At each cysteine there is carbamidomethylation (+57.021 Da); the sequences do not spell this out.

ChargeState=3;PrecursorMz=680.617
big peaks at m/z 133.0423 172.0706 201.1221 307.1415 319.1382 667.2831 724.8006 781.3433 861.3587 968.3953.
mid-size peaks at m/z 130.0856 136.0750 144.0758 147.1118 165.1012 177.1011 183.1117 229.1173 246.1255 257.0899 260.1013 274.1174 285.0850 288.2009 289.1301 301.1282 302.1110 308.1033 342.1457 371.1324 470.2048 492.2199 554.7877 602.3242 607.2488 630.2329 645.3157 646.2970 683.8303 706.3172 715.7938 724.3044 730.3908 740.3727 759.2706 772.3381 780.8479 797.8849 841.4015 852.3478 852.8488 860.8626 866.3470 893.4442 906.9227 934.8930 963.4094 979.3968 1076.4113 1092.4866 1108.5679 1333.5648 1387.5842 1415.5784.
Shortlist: {"NGFCLN(+0.98)TRPGYECYCK": "95%"}
PTMs: deamidation on N6 | Chemical formula: C86H126N24O28S3 | Calculated mass: 2038.8336 Da | Explained intensity: 66% | Backbone bonds with an ion: 11 of 15 | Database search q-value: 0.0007 | Protein: Latent-transforming growth factor beta-binding protein 1 (LTBP1, Q14766) | Protein positions: 1438-1453 | Species: Homo sapiens | Neutral mass: 2038.829 Da | Order not fixed by the main ion series: N1-G2, T7-R8, P9-Y11
Interpreted peaks: y1+ = 147.1118; y2+ = 307.1415; y3+ = 470.2048; y4+ = 630.2329; y5+ = 759.2706; y8+ = 1076.4113; y10+ = 1333.5648; y10++ = 667.2831; y11++ = 724.8006; y12++ = 781.3433; y13++ = 861.3587; y14++ = 934.8930; b2+ = 172.0706; b3+ = 319.1382; y1-NH3+ = 130.0856; y2-H2O+ = 289.1301; y5-H2O++ = 371.1324; y11-H2O++ = 715.7938; y12-H2O++ = 772.3381; y13-H2O++ = 852.3478; y13-NH3++ = 852.8488; b3-H2O+ = 301.1282; b3-NH3+ = 302.1110; a2+ = 144.0758; int(LN(+0.98)-CO) = 201.1221; int(LN(+0.98)) = 229.1173; int(FC) = 308.1033; Imm-C(cam) = 133.0423; Imm-Y = 136.0750

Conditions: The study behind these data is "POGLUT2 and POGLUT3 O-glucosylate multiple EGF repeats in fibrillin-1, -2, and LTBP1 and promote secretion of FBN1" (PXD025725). The sample is from Homo sapiens. Sample conditions: strain: HEK293T; material: recombinant protein purified from conditioned medium; genotype: wild type; protein: LTBP1. Proteins were subjected to digestion with trypsin. Peptides were fragmented with HCD and the spectra were recorded on Q Exactive.